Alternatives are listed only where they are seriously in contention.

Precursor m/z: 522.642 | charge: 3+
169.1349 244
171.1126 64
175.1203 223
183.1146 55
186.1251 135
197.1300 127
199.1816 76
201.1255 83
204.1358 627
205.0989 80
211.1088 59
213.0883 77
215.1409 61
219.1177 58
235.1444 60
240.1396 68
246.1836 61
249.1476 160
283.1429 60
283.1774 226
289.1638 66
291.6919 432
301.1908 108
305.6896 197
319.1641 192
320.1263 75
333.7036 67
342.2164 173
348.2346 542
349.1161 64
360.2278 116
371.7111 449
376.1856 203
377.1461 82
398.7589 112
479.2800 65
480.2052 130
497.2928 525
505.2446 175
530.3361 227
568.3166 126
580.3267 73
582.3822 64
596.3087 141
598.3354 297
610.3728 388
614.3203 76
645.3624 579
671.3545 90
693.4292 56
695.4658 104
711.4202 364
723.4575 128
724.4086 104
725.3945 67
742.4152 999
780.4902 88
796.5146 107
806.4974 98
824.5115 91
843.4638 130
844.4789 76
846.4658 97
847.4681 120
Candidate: RKPDIITPN[Deamidated]GLNVK [very strong]
Formula: C69H120N20O21
Matched intensity: 44%
Precursor neutral mass: 1564.904 Da
Explained peaks:
246.1836  y2
360.2278  y3
530.3361  y5
645.3624  y6
742.4152  y7
371.7111  y7^2
843.4638  y8
497.2928  b4
249.1476  b4^2
610.3728  b5
305.6896  b5^2
723.4575  b6
824.5115  b7
342.2164  y3-H2O
725.3945  y7-NH3
479.2800  b4-H2O
240.1396  b4-H2O^2
806.4974  b7-H2O
695.4658  a6
796.5146  a7
596.3087  int(PN[Deamidated]GLNV)

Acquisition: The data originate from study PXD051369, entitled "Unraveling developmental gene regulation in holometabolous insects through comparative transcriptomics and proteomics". Sample source (organism): Bombyx mori. Experimental condition: material: whole animal; time: egg, freshly laid (white); stage: egg. Proteins were proteolysed with trypsin. Spectra were recorded on Orbitrap Exploris 480 using HCD fragmentation.